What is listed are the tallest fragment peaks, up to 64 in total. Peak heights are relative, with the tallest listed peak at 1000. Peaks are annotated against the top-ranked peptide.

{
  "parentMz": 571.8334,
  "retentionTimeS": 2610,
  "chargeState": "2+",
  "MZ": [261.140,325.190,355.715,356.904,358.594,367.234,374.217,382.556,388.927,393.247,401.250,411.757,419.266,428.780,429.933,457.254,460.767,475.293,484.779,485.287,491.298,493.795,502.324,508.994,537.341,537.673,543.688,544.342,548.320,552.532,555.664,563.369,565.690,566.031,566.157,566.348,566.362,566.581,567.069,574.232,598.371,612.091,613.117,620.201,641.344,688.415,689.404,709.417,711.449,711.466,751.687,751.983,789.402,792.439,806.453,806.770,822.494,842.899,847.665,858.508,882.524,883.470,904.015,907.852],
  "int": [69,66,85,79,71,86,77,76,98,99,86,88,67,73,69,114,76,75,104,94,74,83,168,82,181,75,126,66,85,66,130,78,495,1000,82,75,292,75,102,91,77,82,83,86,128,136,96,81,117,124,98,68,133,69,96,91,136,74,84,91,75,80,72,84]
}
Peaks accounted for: 261.140: y2+ +LE, 502.324: y4+ +KL, 688.415: y5+ +W, 401.250: y6++ +L, 858.508: y7+ +G, 493.795: y8++ +Q, 641.344: b6+, 882.524: b8+ +KL, 485.287: y4-NH3+, 484.779: y8-H2O++
Rank 1: GVQGLWKLLE
Match confidence: 90%
Next best: none close
Formula: C54H87N13O14 | Cleavages seen: 6 of 9 | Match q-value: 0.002 | Protein's organism: Mus musculus | Precursor neutral mass: 1141.652 Da | Order not fixed by the main ion series: G1-V2, K7-L8, L9-E10

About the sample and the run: organism=Mus musculus. The sample: material: cerebellum; extract: endogenous peptide extract. The peptides were analyzed without enzymatic digestion. Measured on timsTOF HT.